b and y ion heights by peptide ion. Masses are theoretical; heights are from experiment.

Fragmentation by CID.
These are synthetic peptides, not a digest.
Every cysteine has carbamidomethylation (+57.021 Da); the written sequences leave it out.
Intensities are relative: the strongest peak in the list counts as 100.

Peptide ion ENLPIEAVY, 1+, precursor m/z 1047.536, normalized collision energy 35
866.462 100 [b8];
804.450 7 [y7];
767.393 21 [b7];
696.356 5 [b6];
691.366 21 [y6];
567.314 4 [b5]

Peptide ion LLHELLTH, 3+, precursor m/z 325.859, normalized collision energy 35
612.335 4 [y5];
606.361 2 [b5];
493.277 3 [b4];
483.293 3 [y4];
431.743 100 [y7²⁺];
375.201 31 [y6²⁺];
370.208 14 [y3];
364.234 5 [b3];
306.671 2 [y5²⁺];
303.684 5 [b5²⁺];
257.124 8 [y2];
247.142 2 [b4²⁺];
242.150 1 [y4²⁺];
227.175 4 [b2];
185.608 1 [y3²⁺];
156.077 6 [y1]

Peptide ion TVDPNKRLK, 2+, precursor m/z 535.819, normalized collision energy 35
924.526 2 [b8];
870.516 8 [y7];
811.442 2 [b7];
755.489 31 [y6];
658.436 7 [y5];
655.341 4 [b6];
544.393 4 [y4];
527.246 100 [b5];
485.296 3 [y8²⁺];
462.767 9 [b8²⁺];
435.761 30 [y7²⁺];
416.298 5 [y3];
413.203 4 [b4];
406.225 2 [b7²⁺];
378.248 66 [y6²⁺];
329.722 2 [y5²⁺];
316.150 11 [b3];
201.123 7 [b2]

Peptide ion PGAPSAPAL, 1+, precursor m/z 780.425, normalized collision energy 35
683.372 2 [y8];
649.330 19 [b8];
626.351 16 [y7];
578.293 6 [b7];
555.314 75 [y6];
481.241 100 [b6];
410.203 5 [b5];
371.229 6 [y4];
323.171 5 [b4];
300.192 20 [y3];
226.119 3 [b3]

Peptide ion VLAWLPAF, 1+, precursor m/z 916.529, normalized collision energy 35
751.450 17 [b7];
704.377 1 [y6];
680.413 3 [b6];
633.340 5 [y5];
583.360 100 [b5];
470.276 24 [b4];
447.260 10 [y4];
334.176 11 [y3];
284.197 1 [b3]